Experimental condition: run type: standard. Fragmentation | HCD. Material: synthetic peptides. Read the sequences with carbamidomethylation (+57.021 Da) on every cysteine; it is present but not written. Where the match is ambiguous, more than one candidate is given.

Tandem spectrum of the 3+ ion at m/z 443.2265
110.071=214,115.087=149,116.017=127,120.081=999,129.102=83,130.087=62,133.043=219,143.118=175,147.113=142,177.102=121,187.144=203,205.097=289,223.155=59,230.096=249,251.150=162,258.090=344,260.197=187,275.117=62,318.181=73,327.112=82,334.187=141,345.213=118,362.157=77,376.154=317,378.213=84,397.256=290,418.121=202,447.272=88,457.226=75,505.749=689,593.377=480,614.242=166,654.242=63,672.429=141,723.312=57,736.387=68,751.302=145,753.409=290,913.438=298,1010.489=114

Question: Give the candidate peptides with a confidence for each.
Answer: FGIPCCPVHLK (99%)

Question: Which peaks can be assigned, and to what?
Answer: 147.113 is y1, 260.197 is y2, 397.256 is y3, 593.377 is y5, 753.409 is y6, 913.438 is y7, 457.226 is y7++, 1010.489 is y8, 505.749 is y8++, 205.097 is b2, 318.181 is b3, 129.102 is y1-H2O, 130.087 is y1-NH3, 736.387 is y6-NH3, 177.102 is a2, 223.155 is int. HL-CO, 230.096 is int. PC-CO, 251.150 is int. HL, 258.090 is int. PC, 334.187 is int. PVH, 418.121 is int. PCC, 447.272 is int. PVHL, 614.242 is int. PCCPV, 751.302 is int. PCCPVH, 110.071 is immonium H, 120.081 is immonium F, 133.043 is immonium C(cam)

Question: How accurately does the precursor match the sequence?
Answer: Against the calculated m/z of 443.2265, the error is 0.0 ppm.

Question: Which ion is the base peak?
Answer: Ion: immonium F. m/z: 120.081. Corresponds to the immonium ion of phenylalanine.

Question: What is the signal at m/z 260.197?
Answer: It is y2 at m/z 260.197: the last 2 residues (LK), charge 1+.